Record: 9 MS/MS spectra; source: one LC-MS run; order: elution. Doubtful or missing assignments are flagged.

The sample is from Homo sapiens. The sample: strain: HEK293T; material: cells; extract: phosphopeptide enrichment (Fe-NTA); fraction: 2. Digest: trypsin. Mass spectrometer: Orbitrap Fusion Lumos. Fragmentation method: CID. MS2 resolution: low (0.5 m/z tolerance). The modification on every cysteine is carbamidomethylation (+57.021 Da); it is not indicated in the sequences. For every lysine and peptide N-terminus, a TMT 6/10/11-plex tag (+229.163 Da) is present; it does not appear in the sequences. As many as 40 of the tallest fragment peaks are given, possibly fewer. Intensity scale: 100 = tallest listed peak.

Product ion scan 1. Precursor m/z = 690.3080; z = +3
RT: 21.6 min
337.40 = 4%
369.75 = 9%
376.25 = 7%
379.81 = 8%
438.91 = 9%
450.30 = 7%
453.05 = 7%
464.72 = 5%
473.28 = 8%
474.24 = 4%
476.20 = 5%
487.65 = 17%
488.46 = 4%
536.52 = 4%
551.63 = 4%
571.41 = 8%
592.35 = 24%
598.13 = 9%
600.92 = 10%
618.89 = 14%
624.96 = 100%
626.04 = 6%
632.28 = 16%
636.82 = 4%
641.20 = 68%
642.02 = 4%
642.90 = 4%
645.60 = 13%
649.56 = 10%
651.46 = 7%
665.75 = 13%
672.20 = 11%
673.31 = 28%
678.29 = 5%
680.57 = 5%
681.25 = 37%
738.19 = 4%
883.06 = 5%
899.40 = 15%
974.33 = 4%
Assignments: y1 +K = 376.25; y4 +PAE = 673.31; y6 +PE = 899.40; y6²⁺ = 450.30; b3-H2O = 632.28; b6-H3PO4²⁺ = 453.05; b7-H3PO4²⁺ = 536.52; b8-H2O²⁺ = 624.96; b9-H3PO4²⁺ = 649.56
Proposed peptides:
* RS[+79.9663]PSVS[+79.9663]S[+79.9663]PEPAEK [0.45]
* RSPS[+79.9663]VS[+79.9663]S[+79.9663]PEPAEK [0.40]

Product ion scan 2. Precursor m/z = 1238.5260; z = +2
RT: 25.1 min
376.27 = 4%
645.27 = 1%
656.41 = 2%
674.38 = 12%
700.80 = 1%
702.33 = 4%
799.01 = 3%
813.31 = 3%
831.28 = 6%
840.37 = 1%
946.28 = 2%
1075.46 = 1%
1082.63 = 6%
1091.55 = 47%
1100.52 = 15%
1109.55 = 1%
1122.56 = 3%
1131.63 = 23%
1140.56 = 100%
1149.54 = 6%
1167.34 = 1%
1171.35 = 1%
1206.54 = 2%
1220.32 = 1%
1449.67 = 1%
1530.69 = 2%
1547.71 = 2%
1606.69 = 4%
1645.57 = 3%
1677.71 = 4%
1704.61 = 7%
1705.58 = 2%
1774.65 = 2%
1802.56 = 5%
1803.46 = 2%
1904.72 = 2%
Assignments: y1 +K = 376.27; y4 +PGD = 645.27; y5 +G = 702.33; y6 +E = 831.28; y8 +ED = 1075.46; y13 = 1802.56; b2 +SK = 674.38; b9 = 1645.57; b10 +E = 1774.65; y6-H2O = 813.31; y13-H3PO4 = 1704.61; b2-H2O = 656.41; b4-H3PO4 = 840.37; b9-H3PO4 = 1547.71; y13 iso1 = 1803.46
Proposed peptides:
* SKPS[+79.9663]S[+79.9663]S[+79.9663]EEDEGPGDK [0.98]

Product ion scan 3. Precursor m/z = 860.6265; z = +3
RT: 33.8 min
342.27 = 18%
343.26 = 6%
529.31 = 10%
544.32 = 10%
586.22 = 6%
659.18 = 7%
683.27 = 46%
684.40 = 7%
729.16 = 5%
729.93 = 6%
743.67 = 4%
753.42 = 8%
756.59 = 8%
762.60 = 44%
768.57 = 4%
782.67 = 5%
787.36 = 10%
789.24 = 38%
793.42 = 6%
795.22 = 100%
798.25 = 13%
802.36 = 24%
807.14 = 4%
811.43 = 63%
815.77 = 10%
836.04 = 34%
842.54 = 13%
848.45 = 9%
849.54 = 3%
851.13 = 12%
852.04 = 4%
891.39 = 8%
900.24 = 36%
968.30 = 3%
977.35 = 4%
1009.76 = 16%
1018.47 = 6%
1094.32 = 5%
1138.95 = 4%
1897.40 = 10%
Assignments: y5 = 529.31; y6 +G = 586.22; y7 +P = 683.27; y7²⁺ = 342.27; y8 +D = 798.25; y10 +S[+79.9663]E = 1094.32; b6 = 1018.47; b10²⁺ = 743.67; b13 +S[+79.9663]ED = 1897.40; b18²⁺ = 1138.95; b9-H3PO4²⁺ = 659.18; b12-H3PO4²⁺ = 842.54; b13-H3PO4²⁺ = 900.24; b15-H3PO4²⁺ = 977.35; y7 iso1 = 684.40
Proposed peptides:
* LPS[+79.9663]DT[+79.9663]DDS[+79.9663]DAS[+79.9663]EDPGPGAER [0.85]

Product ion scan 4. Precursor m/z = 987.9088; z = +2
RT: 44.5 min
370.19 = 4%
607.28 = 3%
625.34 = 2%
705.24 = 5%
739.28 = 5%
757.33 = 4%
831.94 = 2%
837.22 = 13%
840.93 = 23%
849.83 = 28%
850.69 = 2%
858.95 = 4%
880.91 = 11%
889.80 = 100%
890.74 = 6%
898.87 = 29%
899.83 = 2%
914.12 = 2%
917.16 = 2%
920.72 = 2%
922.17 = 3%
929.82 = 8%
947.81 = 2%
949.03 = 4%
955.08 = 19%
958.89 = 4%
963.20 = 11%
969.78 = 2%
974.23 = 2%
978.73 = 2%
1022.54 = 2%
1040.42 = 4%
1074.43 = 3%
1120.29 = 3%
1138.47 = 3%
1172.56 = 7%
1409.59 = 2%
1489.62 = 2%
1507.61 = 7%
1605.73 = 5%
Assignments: y7 = 837.22; y10 +PTH = 1172.56; y13 +PAS[+79.9663] = 1507.61; b8 = 1138.47; y7-H3PO4 = 739.28; y10-H3PO4 = 1074.43; y13-H3PO4 = 1409.59; y13-H2O = 1489.62; b2-H3PO4 = 370.19; b5-H3PO4 = 705.24; b8-H3PO4 = 1040.42; b8-H2O = 1120.29; b13-H3PO4 = 1605.73
Proposed peptides:
* S[+79.9663]APAS[+79.9663]PTHPGLMS[+79.9663]PR [0.85]

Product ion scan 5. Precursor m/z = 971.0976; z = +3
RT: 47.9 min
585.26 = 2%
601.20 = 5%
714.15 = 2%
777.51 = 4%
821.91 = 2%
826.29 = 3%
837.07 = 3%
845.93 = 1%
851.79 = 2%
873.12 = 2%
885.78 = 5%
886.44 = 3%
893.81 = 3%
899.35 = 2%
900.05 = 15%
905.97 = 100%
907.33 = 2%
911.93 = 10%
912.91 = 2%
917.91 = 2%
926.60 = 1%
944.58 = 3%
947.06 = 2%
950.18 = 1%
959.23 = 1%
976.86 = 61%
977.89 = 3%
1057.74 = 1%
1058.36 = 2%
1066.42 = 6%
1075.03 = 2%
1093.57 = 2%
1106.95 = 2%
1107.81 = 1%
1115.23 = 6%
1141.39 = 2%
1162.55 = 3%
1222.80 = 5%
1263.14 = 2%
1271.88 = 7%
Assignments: y9 = 1141.39; y13²⁺ = 826.29; y13-H3PO4²⁺ = 777.51; y18-H3PO4²⁺ = 1106.95; b8-H3PO4 = 1162.55; b12-H3PO4²⁺ = 837.07; b16-H3PO4²⁺ = 1075.03; b19-H3PO4²⁺ = 1271.88
Proposed peptides:
* QQDLHLES[+79.9663]PQ[+0.9840]RQPEYSPES[+79.9663]PR [0.35]
* QQDLHLES[+79.9663]PQRQ[+0.9840]PEYSPES[+79.9663]PR [0.15]

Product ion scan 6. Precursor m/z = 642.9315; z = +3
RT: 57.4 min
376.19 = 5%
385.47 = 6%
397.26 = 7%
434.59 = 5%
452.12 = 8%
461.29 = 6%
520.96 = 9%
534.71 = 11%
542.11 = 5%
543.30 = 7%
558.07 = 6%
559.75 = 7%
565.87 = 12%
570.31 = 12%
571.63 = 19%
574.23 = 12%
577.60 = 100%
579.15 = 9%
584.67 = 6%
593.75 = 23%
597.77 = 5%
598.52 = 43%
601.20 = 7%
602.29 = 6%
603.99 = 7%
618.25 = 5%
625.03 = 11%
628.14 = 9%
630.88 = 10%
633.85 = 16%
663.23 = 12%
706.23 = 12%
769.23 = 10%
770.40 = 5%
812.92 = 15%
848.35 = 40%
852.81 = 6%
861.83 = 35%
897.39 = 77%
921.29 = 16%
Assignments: b3 +VVD = 543.30; b4 +Y = 706.23; b7²⁺ +SQF = 534.71; b8²⁺ +Q = 598.52; b9²⁺ +E = 663.23; b12²⁺ +S[+79.9663]DD = 861.83; b13²⁺ +A = 897.39; b12-H3PO4²⁺ = 812.92; b12-H2O²⁺ = 852.81; b13-H3PO4²⁺ = 848.35
Proposed peptides:
* VVDYSQFQES[+79.9663]DDAD [0.90]

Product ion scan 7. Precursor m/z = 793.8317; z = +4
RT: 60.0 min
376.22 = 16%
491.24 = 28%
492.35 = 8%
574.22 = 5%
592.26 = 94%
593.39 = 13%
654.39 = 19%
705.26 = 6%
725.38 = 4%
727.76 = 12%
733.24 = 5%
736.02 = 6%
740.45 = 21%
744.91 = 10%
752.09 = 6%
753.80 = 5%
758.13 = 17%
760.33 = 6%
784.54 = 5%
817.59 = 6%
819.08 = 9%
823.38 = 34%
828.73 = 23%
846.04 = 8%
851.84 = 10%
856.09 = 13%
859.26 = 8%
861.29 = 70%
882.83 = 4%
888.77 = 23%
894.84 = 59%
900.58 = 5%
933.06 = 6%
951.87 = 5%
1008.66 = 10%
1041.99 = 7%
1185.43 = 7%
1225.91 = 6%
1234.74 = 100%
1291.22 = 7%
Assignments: y1 +K = 376.22; y2 +D = 491.24; y3 +T = 592.26; y4 +I = 705.26; b7²⁺ = 654.39; b16²⁺ = 1234.74; b17²⁺ +I = 1291.22; y3-H2O = 574.22; b9-H3PO4²⁺ = 753.80; b13-H3PO4²⁺ = 1041.99; b16-H3PO4²⁺ = 1185.43; y2 iso1 = 492.35; y3 iso1 = 593.39
Proposed peptides:
* FAEDEEKS[+79.9663]ENS[+79.9663]S[+79.9663]EDGDITDK [0.80]

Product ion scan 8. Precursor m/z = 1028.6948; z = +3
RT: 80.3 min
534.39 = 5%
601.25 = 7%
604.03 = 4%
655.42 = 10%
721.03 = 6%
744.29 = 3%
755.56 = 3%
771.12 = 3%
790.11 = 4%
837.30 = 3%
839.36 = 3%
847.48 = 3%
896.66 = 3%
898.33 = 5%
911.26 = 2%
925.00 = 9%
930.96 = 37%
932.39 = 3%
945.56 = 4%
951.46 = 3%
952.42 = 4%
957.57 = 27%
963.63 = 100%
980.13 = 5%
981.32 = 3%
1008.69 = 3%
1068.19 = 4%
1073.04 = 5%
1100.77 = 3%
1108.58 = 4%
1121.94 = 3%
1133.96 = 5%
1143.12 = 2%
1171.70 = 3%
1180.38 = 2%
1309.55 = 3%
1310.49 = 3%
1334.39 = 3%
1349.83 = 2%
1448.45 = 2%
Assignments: y7 = 771.12; y9 +DA = 957.57; y12 +DAS[+79.9663] = 1310.49; b5 = 837.30; b6 +D = 952.42; b7²⁺ +D = 534.39; b9 +LE = 1309.55; b9²⁺ = 655.42; b10²⁺ +M = 721.03; b13²⁺ +S[+79.9663]S[+79.9663]D = 945.56; b16²⁺ +AS[+79.9663]D = 1121.94; y8-H3PO4 = 744.29; b11-H3PO4²⁺ = 755.56; b16-H3PO4²⁺ = 1073.04; b17-H3PO4²⁺ = 1108.58
Proposed peptides:
* IHDLEDDLEMS[+79.9663]S[+79.9663]DAS[+79.9663]DAS[+79.9663]GEEGGR [0.95]

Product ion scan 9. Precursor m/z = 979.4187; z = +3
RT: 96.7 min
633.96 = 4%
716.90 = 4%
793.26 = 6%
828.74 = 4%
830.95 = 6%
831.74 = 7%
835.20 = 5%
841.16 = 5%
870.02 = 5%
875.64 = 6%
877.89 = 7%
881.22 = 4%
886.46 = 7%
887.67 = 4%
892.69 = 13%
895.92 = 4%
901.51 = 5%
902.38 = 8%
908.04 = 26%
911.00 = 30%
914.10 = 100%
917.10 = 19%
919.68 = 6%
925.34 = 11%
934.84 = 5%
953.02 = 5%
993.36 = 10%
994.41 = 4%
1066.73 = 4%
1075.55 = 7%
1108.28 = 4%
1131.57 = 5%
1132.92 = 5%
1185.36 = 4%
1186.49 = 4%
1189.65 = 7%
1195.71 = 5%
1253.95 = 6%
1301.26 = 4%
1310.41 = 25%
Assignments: b5 = 793.26; b7 +AE = 993.36; b17²⁺ = 1075.55; b18²⁺ +D = 1132.92; b19²⁺ +L = 1189.65; b21²⁺ +QI = 1310.41; b7 iso1 = 994.41
Proposed peptides:
* FGTEEAEDGTS[+79.9663]DLDEDEDLQIQVA via the M+1 peak [0.50]
* FGTEEAEDGT[+79.9663]SDLDEDEDLQIQVA via the M+1 peak [0.10]